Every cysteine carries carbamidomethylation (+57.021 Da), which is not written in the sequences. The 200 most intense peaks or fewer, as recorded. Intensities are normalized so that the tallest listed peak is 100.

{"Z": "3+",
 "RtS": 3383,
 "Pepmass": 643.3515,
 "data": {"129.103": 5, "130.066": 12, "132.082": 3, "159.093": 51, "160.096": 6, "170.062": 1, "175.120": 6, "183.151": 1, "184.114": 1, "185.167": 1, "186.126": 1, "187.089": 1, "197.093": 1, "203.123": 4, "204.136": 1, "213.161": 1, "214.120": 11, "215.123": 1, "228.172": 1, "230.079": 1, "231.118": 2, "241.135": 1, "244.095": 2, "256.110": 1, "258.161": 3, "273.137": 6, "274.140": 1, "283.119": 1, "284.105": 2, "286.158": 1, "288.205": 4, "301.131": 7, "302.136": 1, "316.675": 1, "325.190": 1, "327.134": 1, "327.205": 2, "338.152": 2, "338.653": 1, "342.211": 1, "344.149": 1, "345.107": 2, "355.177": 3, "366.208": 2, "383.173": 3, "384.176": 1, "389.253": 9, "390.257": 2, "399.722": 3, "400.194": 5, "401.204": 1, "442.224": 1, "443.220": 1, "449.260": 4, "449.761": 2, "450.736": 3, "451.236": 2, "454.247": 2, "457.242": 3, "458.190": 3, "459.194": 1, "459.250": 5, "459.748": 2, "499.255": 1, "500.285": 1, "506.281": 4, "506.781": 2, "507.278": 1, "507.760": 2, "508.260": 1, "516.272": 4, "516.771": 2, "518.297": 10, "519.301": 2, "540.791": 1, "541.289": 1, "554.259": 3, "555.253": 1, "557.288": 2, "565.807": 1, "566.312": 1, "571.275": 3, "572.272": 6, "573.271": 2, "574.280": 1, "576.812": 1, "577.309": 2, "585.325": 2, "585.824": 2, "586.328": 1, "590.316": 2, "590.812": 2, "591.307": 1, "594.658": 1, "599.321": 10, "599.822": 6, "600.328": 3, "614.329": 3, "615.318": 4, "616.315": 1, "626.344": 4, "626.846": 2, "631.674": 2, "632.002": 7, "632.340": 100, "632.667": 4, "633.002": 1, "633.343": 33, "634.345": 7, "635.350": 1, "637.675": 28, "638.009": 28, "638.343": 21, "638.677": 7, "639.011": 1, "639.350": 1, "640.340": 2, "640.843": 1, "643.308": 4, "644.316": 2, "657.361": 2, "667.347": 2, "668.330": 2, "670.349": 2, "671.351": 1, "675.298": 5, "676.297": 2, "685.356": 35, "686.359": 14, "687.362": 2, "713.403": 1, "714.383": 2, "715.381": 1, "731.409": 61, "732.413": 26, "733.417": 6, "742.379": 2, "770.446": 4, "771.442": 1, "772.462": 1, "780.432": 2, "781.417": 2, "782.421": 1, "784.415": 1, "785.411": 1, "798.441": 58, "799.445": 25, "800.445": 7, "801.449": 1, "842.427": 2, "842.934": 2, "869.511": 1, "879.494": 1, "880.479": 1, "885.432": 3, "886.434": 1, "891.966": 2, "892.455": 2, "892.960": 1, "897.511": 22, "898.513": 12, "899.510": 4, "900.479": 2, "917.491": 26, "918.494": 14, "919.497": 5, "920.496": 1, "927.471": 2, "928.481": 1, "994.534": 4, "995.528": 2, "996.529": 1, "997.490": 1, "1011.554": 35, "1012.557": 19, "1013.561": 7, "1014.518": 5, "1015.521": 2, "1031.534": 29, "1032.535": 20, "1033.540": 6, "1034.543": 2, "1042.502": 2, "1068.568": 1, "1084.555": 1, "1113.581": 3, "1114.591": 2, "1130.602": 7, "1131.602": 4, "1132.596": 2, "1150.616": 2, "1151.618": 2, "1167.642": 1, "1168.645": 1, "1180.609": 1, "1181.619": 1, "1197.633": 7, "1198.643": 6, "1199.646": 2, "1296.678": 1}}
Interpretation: KVNDDIIVNWVNETLR
Match confidence: secure, 99%
Alternatives: none found
Modifications: none; Organism: Homo sapiens; Order not fixed by the main ion series: N3-D4
Fragment ions: 159.093 -> immonium W; 160.096 -> immonium W iso1; 175.120 -> y1; 185.167 -> internal-IV-CO; 186.126 -> y3-H2O²⁺; 213.161 -> internal-IV; 214.120 -> internal-VN; 215.123 -> internal-VN iso1; 228.172 -> b2; 230.079 -> internal-ND; 244.095 -> internal-NE; 258.161 -> internal-WV-CO; 273.137 -> internal-NW-CO; 274.140 -> internal-NW-CO iso1; 286.158 -> internal-WV; 288.205 -> y2; 301.131 -> internal-NW; 302.136 -> internal-NW iso1; 316.675 -> y5²⁺; 325.190 -> b3-NH3; 327.205 -> internal-IVN; 344.149 -> internal-DDI; 345.107 -> internal-NDD; 366.208 -> y6²⁺; 389.253 -> y3; 390.257 -> y3 iso1; 399.722 -> b7²⁺; 449.260 -> b8²⁺; 449.761 -> b8²⁺ iso1; 450.736 -> y7-NH3²⁺; 451.236 -> y7-NH3²⁺ iso1; 457.242 -> b4; 458.190 -> internal-NDDI; 459.194 -> internal-NDDI iso1; 459.250 -> y7²⁺; 459.748 -> y7²⁺ iso1; 500.285 -> y4-H2O; 506.281 -> b9²⁺; 506.781 -> b9²⁺ iso1; 507.760 -> y8-NH3²⁺; 508.260 -> y8-NH3²⁺ iso1; 516.272 -> y8²⁺; 516.771 -> y8²⁺ iso1; 518.297 -> y4; 519.301 -> y4 iso1; 554.259 -> b5-H2O; 557.288 -> y9-NH3²⁺; 565.807 -> y9²⁺; 566.312 -> y9²⁺ iso1; 572.272 -> b5; 573.271 -> b5 iso1; 574.280 -> b5 iso2; 590.316 -> b10-H2O²⁺; 590.812 -> b10-NH3²⁺; 599.321 -> b10²⁺; 599.822 -> b10²⁺ iso1; 600.328 -> b10²⁺ iso2; 614.329 -> y5-H2O; 615.318 -> y5-NH3; 632.340 -> y5; 633.343 -> y5 iso1; 634.345 -> y5 iso2; 635.350 -> y5 iso3; 637.675 -> parent-NH3³⁺; 638.009 -> parent-NH3³⁺ iso1; 638.343 -> parent-NH3³⁺ iso2; 638.677 -> parent-NH3³⁺ iso3; 640.340 -> b11-NH3²⁺; 640.843 -> b11-NH3²⁺ iso1; 657.361 -> a6; 667.347 -> b6-H2O; 668.330 -> b6-NH3; 685.356 -> b6; 686.359 -> b6 iso1; 687.362 -> b6 iso2; 713.403 -> y6-H2O; 714.383 -> y6-NH3; 715.381 -> y6-NH3 iso1; 731.409 -> y6; 732.413 -> y6 iso1; 733.417 -> y6 iso2; 770.446 -> a7; 780.432 -> b7-H2O; 781.417 -> b7-NH3; 782.421 -> b7-NH3 iso1; 798.441 -> b7; 799.445 -> b7 iso1; 800.445 -> b7 iso2; 801.449 -> b7 iso3; 842.427 -> y14-NH3²⁺; 842.934 -> y14-NH3²⁺ iso1; 869.511 -> a8; 879.494 -> b8-H2O; 880.479 -> b8-NH3; 891.966 -> y15-NH3²⁺; 897.511 -> b8; 898.513 -> b8 iso1; 899.510 -> b8 iso2; 900.479 -> y15²⁺; 917.491 -> y7; 918.494 -> y7 iso1; 919.497 -> y7 iso2; 920.496 -> y7 iso3; 994.534 -> b9-NH3; 995.528 -> b9-NH3 iso1; 996.529 -> b9-NH3 iso2; 1011.554 -> b9; 1012.557 -> b9 iso1; 1013.561 -> b9 iso2; 1031.534 -> y8; 1032.535 -> y8 iso1; 1033.540 -> y8 iso2; 1034.543 -> y8 iso3; 1113.581 -> y9-NH3; 1114.591 -> y9-NH3 iso1; 1130.602 -> y9; 1131.602 -> y9 iso1; 1132.596 -> y9 iso2; 1180.609 -> b10-NH3; 1181.619 -> b10-NH3 iso1; 1197.633 -> b10; 1198.643 -> b10 iso1; 1199.646 -> b10 iso2

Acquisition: The sample was sourced from Homo sapiens. These are HCD spectra.